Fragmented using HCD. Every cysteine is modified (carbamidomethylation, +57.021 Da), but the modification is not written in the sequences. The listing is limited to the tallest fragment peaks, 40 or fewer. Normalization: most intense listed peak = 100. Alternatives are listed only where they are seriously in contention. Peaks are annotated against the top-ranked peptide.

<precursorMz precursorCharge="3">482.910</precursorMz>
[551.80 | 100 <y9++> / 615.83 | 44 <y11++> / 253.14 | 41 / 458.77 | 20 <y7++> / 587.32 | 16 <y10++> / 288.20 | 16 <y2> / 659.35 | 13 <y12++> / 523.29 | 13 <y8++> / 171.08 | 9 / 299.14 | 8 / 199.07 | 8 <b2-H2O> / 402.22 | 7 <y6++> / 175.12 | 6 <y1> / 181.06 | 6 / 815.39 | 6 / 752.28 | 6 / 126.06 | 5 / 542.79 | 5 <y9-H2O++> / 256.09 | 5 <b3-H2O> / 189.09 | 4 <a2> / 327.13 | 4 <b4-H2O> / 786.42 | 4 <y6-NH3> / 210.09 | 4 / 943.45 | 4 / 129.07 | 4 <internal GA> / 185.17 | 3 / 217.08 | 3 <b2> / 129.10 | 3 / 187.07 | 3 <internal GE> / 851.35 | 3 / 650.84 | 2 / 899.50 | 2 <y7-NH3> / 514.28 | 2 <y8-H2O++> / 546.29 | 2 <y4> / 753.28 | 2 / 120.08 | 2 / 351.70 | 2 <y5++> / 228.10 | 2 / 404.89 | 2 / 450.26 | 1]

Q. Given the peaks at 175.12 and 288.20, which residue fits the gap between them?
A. Gap 113.08: leucine or isoleucine (L/I), residue mass 113.08.

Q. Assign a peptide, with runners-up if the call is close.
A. ESGAGELTREELR 99%

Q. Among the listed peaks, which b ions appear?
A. b2.

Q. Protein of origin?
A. DNA replication licensing factor MCM7 (MCM7, P33993), residues 313 to 325.